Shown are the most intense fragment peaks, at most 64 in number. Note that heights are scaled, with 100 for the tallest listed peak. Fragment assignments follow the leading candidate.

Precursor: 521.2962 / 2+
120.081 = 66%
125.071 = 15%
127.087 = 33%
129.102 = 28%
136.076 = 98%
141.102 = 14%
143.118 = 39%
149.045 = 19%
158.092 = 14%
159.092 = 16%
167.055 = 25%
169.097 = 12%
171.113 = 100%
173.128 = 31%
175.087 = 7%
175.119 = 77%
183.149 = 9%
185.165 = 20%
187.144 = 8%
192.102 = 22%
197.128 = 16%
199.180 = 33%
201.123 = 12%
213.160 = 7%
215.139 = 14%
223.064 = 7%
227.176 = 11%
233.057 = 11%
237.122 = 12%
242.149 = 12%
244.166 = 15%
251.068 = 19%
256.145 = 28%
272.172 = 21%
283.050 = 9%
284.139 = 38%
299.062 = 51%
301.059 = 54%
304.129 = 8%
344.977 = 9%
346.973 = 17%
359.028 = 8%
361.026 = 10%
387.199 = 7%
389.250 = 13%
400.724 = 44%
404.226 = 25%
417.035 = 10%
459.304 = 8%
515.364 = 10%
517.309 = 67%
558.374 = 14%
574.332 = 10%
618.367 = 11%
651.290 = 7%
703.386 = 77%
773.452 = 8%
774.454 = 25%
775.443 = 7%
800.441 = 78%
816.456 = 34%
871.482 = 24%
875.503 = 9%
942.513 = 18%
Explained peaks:
175.119: y1 +R
404.226: y3 +TQ
517.309: y4 +I
703.386: y5 +W
800.441: y6 +P
400.724: y6++
871.482: y7 +A
942.513: y8 +A
171.113: b2 +VA
242.149: b3 +A
158.092: y1-NH3
387.199: y3-NH3
143.118: a2
159.092: W immonium
Peptide call: VAAPWITQR
Estimated confidence: 99%
Chemical formula: C48H76N14O12
Calculated mass: 1040.5767 Da
Precursor mass error: +1.1 ppm
Backbone bonds with an ion: 7 of 8
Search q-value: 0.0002
From protein: Uncharacterized protein (PTSG_09967, F2UNP0)
Species: Salpingoeca rosetta
Observed mass: 1040.578 Da
Residues the ladder does not order: T7-Q8

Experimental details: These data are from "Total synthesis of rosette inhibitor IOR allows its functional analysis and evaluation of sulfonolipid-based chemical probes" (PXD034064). Protease: trypsin.